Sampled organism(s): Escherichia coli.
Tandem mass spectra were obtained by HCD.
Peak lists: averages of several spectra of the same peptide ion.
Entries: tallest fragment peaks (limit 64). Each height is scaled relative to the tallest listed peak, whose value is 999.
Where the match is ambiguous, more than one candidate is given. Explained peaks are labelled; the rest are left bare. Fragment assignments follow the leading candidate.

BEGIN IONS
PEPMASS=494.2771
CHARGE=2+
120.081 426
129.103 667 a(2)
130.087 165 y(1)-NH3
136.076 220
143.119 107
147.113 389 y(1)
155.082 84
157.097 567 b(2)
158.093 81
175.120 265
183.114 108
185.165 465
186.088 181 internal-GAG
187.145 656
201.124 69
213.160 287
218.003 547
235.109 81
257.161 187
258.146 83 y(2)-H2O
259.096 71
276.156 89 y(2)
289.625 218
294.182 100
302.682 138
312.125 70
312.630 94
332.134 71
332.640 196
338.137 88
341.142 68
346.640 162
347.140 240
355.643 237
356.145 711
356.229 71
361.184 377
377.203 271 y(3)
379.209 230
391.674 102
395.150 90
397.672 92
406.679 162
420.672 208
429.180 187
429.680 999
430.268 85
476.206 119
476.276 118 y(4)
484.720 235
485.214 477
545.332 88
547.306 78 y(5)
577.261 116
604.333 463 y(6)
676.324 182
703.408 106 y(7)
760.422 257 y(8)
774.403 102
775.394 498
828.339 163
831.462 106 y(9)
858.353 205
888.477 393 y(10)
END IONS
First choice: VGAGVGAVTEK, firm, 99%
Mods: none; Elemental formula: C42H74N12O15; Intensity explained: 27%; Bonds covered: 10 of 10; Taxon: Escherichia coli; Order not shown by the fragments: none